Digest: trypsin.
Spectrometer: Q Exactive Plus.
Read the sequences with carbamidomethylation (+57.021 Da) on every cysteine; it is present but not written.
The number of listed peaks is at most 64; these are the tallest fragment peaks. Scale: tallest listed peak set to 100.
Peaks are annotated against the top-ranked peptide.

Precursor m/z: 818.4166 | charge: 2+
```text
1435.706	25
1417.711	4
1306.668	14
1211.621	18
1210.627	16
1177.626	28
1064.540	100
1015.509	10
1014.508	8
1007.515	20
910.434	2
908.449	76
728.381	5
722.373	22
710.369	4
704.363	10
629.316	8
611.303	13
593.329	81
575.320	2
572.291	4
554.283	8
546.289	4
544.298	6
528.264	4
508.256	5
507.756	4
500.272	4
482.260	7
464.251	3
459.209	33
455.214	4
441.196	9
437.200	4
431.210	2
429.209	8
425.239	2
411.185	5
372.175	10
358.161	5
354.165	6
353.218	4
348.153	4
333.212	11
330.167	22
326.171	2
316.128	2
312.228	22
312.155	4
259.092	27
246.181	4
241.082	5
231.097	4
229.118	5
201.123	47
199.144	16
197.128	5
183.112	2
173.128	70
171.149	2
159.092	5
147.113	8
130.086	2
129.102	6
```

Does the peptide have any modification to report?
Nope.

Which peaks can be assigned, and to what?
147.113 → y1
246.181 → y2
333.212 → y3
593.329 → y5
722.373 → y6
908.449 → y7
1007.515 → y8
1064.540 → y9
1177.626 → y10
1306.668 → y11
1435.706 → y12
201.123 → b2
330.167 → b3
459.209 → b4
572.291 → b5
629.316 → b6
728.381 → b7
129.102 → y1-H2O
130.086 → y1-NH3
575.320 → y5-H2O
704.363 → y6-H2O
1417.711 → y12-H2O
183.112 → b2-H2O
312.155 → b3-H2O
441.196 → b4-H2O
554.283 → b5-H2O
611.303 → b6-H2O
710.369 → b7-H2O
173.128 → a2
544.298 → a5
229.118 → internal VE
231.097 → internal EE-CO
241.082 → internal EE-H2O
259.092 → internal EE
316.128 → internal WE
348.153 → internal PYS
354.165 → internal EEL-H2O
358.161 → internal VEE
372.175 → internal EEL
159.092 → imm W

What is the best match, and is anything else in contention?
1) TVEELGVWEPYSVK - 99%
Likely interfering peptide: VVIIPVPEELPSSQK/2 at m/z 817.97, with b2 199.144, b3 312.228, y5 546.289, y9 1014.508, y11 1210.627